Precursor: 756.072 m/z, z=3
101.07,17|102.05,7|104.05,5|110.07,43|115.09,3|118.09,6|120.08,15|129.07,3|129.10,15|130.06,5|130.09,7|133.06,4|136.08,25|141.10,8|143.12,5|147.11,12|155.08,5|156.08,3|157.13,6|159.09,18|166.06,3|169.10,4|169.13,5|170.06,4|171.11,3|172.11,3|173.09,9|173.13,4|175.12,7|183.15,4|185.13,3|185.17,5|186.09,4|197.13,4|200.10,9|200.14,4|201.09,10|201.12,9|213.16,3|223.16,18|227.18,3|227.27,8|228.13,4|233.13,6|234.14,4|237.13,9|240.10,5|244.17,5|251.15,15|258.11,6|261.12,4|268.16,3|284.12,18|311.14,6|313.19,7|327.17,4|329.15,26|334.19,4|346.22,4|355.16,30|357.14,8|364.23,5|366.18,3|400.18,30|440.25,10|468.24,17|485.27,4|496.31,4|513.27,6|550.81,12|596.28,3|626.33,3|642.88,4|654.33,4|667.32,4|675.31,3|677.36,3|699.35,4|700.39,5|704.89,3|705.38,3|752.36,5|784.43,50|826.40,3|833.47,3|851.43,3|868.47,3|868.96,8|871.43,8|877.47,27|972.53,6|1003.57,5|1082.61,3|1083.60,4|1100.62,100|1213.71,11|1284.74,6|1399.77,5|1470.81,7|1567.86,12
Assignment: AEQAIWPADALPGIRPQFASK [0.50] / AEQAIWPADALPGLRPQFASK [0.50]
Leucine and isoleucine cannot be told apart here.
Measured neutral mass: 2265.194 Da
Annotation, taking the likeliest candidate:
ion	m/z
Q immonium	101.07
E immonium	102.05
F immonium	120.08
y1-H2O	129.10
y1-NH3	130.09
internal PA-CO	141.10
internal GI-CO	143.12
y1	147.11
internal PG	155.08
internal AI-CO	157.13
W immonium	159.09
internal PA	169.10
internal GI	171.11
internal QA-CO	172.11
a2	173.09
internal AI	185.13
internal QA	200.10
b2	201.09
y2	234.14
internal EQ-H2O	240.10
internal EQ	258.11
internal LPG	268.16
internal PAD	284.12
b3-H2O	311.14
internal QAI	313.19
b3	329.15
internal PADA	355.16
b4	400.18
internal PADAL	468.24
a5	485.27
b5	513.27
y10++	550.81
y12++	642.88
y6	677.36
b6	699.35
y13++	700.39
y15++	784.43
y7	833.47
y16-H2O++	868.47
y16-NH3++	868.96
y16++	877.47
y9	1003.57
y10-H2O	1082.61
y10-NH3	1083.60
y10	1100.62
y11	1213.71
y12	1284.74
y13	1399.77
y14	1470.81
y15	1567.86

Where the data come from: The peptides result from digestion with trypsin. For these spectra the fragmentation method was HCD.